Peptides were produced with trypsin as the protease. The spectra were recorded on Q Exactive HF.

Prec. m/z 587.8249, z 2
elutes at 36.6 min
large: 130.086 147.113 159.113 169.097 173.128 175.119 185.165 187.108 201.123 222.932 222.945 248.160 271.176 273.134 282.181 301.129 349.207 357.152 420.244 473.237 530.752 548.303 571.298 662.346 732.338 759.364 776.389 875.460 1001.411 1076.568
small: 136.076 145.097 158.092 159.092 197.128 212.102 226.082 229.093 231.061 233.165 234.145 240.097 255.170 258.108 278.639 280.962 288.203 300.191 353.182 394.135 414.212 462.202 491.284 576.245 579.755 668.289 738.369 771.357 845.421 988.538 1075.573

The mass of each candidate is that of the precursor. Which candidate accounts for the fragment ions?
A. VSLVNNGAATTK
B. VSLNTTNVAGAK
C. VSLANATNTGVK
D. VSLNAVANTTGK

Option: A; peptide: VSLVNNGAATTK.

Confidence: 99%
Peak annotations: [(130.086, "y1-NH3"), (147.113, "y1"), (159.113, "a2"), (169.097, "b2-H2O"), (173.128, "int. SL-CO"), (187.108, "b2"), (201.123, "int. SL"), (229.093, "int. NN"), (248.160, "y2"), (282.181, "b3-H2O"), (300.191, "b3"), (349.207, "y3"), (357.152, "int. NNGA"), (420.244, "y4"), (491.284, "y5"), (548.303, "y6"), (662.346, "y7"), (759.364, "y8-NH3"), (776.389, "y8"), (875.460, "y9"), (988.538, "y10"), (1075.573, "y11"), (1076.568, "y11 M+1")]